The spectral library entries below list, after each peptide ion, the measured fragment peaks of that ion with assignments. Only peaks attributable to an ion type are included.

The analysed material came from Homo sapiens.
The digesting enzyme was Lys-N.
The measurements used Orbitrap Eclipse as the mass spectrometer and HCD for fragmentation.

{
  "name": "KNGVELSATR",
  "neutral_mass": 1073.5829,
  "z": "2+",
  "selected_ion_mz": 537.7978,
  "m_z": [173.0925, 175.1188, 226.1184, 243.1452, 271.1400, 283.1401, 434.2345, 528.7904, 529.2844, 547.3191, 676.3586, 775.4262, 832.4487, 929.4697, 946.4938],
  "height": [0.04, 0.11, 0.10, 0.05, 0.04, 0.04, 0.12, 0.10, 0.38, 0.25, 0.47, 0.10, 0.66, 0.12, 1.00],
  "annotation": ["int AT", "y1+", "b2-NH3+", "b2+", "int NGV", "b3-NH3+", "y4+", "precursor-H2O++", "precursor-NH3++", "y5+", "y6+", "y7+", "y8+", "y9-NH3+", "y9+"]
}
Assignment confidence: high, 99%